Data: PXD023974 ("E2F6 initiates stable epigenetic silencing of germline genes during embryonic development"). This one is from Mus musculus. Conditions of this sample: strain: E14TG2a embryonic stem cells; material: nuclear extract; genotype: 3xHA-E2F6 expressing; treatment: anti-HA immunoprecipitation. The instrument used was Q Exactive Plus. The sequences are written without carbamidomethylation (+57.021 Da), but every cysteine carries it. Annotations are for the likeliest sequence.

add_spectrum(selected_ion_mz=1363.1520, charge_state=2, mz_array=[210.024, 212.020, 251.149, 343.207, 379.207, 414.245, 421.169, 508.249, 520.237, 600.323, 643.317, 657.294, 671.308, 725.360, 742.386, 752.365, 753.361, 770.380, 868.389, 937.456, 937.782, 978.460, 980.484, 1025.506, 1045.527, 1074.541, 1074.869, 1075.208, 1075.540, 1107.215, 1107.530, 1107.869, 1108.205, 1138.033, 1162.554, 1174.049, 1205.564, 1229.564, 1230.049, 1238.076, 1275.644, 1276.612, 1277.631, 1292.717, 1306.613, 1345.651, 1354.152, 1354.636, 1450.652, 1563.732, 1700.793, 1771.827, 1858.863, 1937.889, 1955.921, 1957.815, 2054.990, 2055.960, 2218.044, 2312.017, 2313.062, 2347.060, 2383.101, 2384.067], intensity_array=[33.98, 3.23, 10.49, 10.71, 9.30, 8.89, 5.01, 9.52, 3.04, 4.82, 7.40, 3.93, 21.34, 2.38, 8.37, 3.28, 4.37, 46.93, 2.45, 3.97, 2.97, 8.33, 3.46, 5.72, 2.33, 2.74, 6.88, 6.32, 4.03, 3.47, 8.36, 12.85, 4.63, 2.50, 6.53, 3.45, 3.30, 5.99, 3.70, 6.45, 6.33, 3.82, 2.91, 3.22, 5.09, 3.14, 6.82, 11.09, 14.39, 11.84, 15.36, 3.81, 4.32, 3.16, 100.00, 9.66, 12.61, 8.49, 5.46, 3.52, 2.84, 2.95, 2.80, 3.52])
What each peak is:
251.149 → b2
343.207 → y3
379.207 → b3
414.245 → y4
421.169 → internal QEY
508.249 → b4
520.237 → internal QEYV
600.323 → y5
643.317 → a5
671.308 → b5
742.386 → a6
752.365 → b6-H2O
753.361 → b6-NH3
770.380 → b6
978.460 → y18++
1025.506 → b9
1045.527 → y9
1162.554 → b10
1174.049 → y21++
1229.564 → y22-NH3++
1230.049 → y22-NH3++ 13C
1238.076 → y22++
1275.644 → b11
1345.651 → b12-NH3
1354.152 → precursor-H2O++
1354.636 → precursor-NH3++
1450.652 → y13
1563.732 → y14
1700.793 → y15
1771.827 → y16
1858.863 → y17
1937.889 → y18-H2O
1955.921 → y18
2218.044 → y20
2383.101 → b21
2384.067 → b21 13C
What it could be:
#1 LHQEYVPSAHLSGTCTCLAWAPAR	secure
Formula: C119H181N35O35S2; Monoisotopic mass: 2724.2901 Da; Mass error: -0.2 ppm; Matched intensity: 70%; Protein: WD repeat-containing protein 43 (Wdr43, Q6ZQL4); Protein positions: 48-71; Protein's organism: Mus musculus; Precursor neutral mass: 2724.289 Da; Order not fixed by the main ion series: L1-H2, S12-C15, T16-A19, P22-R24